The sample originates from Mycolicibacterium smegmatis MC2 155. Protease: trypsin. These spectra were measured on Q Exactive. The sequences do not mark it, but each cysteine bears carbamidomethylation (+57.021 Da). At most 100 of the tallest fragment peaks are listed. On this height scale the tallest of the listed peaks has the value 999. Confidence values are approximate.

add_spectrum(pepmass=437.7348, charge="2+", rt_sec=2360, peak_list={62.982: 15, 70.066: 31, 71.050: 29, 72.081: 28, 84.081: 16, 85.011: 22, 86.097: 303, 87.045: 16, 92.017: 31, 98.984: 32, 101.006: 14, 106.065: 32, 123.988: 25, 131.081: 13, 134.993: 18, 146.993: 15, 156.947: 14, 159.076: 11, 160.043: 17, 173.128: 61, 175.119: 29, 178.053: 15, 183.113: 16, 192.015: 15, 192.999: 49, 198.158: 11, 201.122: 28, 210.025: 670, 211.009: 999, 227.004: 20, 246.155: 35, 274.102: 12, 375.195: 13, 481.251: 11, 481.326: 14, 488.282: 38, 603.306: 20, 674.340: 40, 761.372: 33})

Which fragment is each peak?
y1 = 175.119 | y2 = 246.155 | y3 = 375.195 | y4 = 488.282 | y5 = 603.306 | y6 = 674.340 | y7 = 761.372 | b2 = 201.122 | b2-H2O = 183.113 | a2 = 173.128 | SAD internal = 274.102 | L/I immonium = 86.097

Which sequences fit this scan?
#1 LSADIEAR (confidence 99%)

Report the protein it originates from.
Tetratricopeptide TPR_4 (MSMEI_3665, I7G3J3), residues 115 to 122.

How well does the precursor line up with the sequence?
Theory gives m/z 437.7351; the error is then -0.6 ppm.

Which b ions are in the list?
b2.